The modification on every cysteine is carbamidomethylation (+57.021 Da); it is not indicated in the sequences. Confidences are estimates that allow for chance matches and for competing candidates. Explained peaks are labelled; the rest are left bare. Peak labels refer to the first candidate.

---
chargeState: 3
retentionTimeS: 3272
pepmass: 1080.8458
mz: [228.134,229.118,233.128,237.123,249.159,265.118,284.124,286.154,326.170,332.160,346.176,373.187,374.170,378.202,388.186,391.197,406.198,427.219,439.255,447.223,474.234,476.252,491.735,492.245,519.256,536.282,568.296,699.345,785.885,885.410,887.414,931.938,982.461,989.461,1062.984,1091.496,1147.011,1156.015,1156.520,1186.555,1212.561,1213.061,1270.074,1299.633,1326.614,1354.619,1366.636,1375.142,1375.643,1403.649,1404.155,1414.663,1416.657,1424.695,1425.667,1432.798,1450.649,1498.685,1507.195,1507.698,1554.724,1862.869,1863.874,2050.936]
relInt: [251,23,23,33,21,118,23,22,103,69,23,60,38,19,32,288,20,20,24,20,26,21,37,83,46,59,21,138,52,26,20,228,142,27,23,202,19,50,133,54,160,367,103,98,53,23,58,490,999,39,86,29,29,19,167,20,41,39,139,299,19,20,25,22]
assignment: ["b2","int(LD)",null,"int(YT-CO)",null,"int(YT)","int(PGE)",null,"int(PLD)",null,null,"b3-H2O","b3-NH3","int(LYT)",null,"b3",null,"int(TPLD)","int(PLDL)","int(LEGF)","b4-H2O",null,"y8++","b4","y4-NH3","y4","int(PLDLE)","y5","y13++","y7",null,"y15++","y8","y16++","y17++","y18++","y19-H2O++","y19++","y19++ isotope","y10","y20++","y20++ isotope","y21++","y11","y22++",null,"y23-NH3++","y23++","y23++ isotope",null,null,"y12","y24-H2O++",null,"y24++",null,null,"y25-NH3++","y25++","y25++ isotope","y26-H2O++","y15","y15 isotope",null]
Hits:
* NLYTPLDLEGFDYERDLGFPGEYPYTR [99%]
Modifications: none | Mass error: +2.1 ppm | Bonds covered: 19 of 26 | Precursor neutral mass: 3239.516 Da | Order not shown by the fragments: N1-L2, Y13-E14, G18-F19, G21-E22, P24-R27

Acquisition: Proteolysis was carried out with trypsin. Fragmentation was carried out by HCD, with Q Exactive as the instrument.